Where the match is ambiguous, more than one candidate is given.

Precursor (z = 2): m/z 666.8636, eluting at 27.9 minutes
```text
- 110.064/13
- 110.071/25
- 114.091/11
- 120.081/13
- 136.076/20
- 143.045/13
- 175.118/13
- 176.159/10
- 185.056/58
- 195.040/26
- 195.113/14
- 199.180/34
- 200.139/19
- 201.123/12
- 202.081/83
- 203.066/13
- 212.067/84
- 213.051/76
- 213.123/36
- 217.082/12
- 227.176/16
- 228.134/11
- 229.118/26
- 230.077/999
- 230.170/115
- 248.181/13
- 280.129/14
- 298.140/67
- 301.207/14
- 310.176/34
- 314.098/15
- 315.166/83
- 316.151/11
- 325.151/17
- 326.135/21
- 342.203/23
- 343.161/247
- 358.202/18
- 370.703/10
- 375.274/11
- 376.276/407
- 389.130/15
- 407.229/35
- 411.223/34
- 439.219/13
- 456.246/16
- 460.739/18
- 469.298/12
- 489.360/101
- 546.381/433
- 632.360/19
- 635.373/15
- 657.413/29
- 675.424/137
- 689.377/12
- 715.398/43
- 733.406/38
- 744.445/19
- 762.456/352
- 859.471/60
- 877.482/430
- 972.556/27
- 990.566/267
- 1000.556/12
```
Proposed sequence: DNILDSEGIK[TMT6plex] (confidence 0.99)
Molecular formula: C54[13C]4H98N13[15N]O21
Calculated mass: 1331.7136 Da
Precursor error: -0.7 ppm
Explained intensity: 89%
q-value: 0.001
Observed mass: 1331.713 Da
Peak identities: 185.056: internal DS-18 | 199.180: internal IL-28 | 200.139: internal NI-28 | 201.123: internal LD-28 | 202.081: a2 | 203.066: internal DS | 212.067: b2-18 | 213.051: b2-17 | 217.082: internal SE | 227.176: internal IL | 228.134: internal NI | 229.118: internal LD | 230.077: b2 | 230.170: whole tag | 298.140: internal LDS-18 | 315.166: a3 | 316.151: internal LDS | 325.151: b3-18 | 326.135: b3-17 | 342.203: internal ILD | 343.161: b3 | 376.276: y1 | 389.130: internal DSEG | 439.219: b4-17 | 456.246: b4 | 489.360: y2 | 546.381: y3 | 657.413: y4-18 | 675.424: y4 | 744.445: y5-18 | 762.456: y5 | 859.471: y6-18 | 877.482: y6 | 972.556: y7-18 | 990.566: y7

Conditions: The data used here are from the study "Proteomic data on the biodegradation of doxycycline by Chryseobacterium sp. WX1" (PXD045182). The biological source of the sample is Chryseobacterium sp. P567. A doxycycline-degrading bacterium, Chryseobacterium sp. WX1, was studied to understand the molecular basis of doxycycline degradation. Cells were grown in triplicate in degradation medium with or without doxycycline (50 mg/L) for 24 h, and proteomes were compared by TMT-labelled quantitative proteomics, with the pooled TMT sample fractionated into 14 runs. Sample details: strain: WX1; material: cells; time: 24 h; medium: doxycycline degradation medium. The enzyme used for digestion was trypsin. Which instrument and fragmentation? Orbitrap Exploris 480 and HCD.